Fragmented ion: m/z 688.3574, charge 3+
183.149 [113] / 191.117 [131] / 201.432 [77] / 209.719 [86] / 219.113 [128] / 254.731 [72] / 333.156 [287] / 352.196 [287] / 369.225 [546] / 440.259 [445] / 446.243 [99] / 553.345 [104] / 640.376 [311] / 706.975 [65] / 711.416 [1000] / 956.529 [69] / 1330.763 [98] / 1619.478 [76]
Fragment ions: y3 +PPR 369.225; y4 +A 440.259; y5 +L 553.345; y6 +S 640.376; y7 +A 711.416; b2 +AF 219.113; b3 +N 333.156; b4 +L 446.243; y3-NH3 352.196; a2 191.117
Top candidate: AFNLEQSFTNTVASLAPPR 0.90
PTMs: none | Elemental formula: C92H143N25O29 | Error: +1.0 ppm | Intensity explained: 84% | Cleavages seen: 8 of 18 | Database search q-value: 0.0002 | Protein match: MICOS complex subunit (BJF96_g1995, A0A2J8F9N4) | Protein positions: 120-138 | Measured neutral mass: 2062.050 Da

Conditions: The sample analysed here came from Verticillium dahliae JR2. The digestion used trypsin. MS/MS acquired on Q Exactive HF. Processing: isotope clusters collapsed and converted to charge 1; other peaks left as measured.